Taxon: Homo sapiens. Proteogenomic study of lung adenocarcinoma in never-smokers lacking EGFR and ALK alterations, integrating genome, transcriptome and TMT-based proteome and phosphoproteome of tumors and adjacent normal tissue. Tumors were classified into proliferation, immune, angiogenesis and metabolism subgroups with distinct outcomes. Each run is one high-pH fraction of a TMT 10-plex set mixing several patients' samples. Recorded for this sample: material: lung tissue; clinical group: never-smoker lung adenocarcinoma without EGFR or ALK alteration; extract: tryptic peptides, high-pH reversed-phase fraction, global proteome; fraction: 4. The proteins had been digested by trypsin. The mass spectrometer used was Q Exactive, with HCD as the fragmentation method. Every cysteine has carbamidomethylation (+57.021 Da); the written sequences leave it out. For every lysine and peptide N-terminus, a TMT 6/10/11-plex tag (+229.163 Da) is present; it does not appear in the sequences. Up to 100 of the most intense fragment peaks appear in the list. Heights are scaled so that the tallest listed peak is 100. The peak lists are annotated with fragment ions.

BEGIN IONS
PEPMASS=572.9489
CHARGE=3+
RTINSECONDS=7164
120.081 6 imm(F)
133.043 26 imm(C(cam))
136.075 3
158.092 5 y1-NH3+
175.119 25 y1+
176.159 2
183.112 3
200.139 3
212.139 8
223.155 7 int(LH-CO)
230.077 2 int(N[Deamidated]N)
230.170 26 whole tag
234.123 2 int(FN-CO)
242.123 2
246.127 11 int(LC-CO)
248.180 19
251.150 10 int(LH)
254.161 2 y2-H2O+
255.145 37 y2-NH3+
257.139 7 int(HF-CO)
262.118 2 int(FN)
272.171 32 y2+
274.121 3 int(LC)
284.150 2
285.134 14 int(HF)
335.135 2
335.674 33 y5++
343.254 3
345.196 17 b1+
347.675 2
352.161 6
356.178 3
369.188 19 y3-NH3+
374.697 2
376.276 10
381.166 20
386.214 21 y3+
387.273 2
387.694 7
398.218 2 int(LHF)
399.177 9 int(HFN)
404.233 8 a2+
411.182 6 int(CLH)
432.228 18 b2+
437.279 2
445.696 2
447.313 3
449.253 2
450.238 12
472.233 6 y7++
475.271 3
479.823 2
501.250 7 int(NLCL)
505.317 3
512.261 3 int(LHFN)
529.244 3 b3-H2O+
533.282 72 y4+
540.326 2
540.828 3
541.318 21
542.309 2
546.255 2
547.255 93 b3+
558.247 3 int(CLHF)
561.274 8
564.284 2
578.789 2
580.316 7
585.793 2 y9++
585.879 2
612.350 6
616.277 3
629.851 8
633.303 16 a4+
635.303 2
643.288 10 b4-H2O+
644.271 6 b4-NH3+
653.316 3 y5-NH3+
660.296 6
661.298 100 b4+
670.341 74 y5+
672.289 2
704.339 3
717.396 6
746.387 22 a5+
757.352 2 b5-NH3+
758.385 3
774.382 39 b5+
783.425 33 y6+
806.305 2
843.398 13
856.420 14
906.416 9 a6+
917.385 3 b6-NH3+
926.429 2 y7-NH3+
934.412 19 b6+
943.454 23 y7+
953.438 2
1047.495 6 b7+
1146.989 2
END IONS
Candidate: DSN[Deamidated]NLCLHFNPR (prob. 99%)
Mods: deamidation on N3
Elemental formula: C70[13C]4H114N21[15N]O23S
Calculated monoisotopic mass: 1715.8252 Da
Error: -0.2 ppm
Matched intensity: 79%
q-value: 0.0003
Observed mass: 1715.825 Da
Order not fixed by the main ion series: none